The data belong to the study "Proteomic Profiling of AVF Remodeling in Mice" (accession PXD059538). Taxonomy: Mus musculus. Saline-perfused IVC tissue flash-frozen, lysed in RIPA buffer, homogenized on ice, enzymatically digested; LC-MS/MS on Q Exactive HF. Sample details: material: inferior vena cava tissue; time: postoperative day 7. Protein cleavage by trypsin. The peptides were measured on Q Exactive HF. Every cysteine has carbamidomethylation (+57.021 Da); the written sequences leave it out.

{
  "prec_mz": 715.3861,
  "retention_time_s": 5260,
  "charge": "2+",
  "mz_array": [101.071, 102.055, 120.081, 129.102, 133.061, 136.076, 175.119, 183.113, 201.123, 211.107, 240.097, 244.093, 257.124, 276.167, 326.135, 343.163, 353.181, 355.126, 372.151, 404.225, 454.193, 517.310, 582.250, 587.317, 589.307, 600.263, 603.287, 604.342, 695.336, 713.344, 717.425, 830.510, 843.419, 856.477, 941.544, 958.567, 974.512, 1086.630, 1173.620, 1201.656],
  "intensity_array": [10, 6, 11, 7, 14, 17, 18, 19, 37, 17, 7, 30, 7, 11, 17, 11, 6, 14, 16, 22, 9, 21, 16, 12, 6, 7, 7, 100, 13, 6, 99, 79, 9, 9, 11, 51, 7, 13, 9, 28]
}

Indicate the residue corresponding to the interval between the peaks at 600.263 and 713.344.
The peaks are 113.081 apart, matching leucine or isoleucine (L/I) with residue mass 113.084.

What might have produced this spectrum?
EVDQQLLSIQTR
Estimated confidence: 99%
Alternative assignments: nothing close

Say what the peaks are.
y1 = 175.12, y2 = 276.17, y3 = 404.23, y4 = 517.31, y5 = 604.34, y6 = 717.43, y7 = 830.51, y8 = 958.57, y9 = 1086.63, y10 = 1201.66, b5 = 600.26, b6 = 713.34, y5-NH3 = 587.32, y8-NH3 = 941.54, b2-H2O = 211.11, b3-H2O = 326.14, b4-H2O = 454.19, b5-H2O = 582.25, b6-H2O = 695.34, a1 = 102.06, a2 = 201.12, internal-DQ = 244.09, internal-QQ = 257.12, internal-VDQ = 343.16, internal-DQQ = 372.15, immonium Q = 101.07

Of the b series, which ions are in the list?
b5 and b6.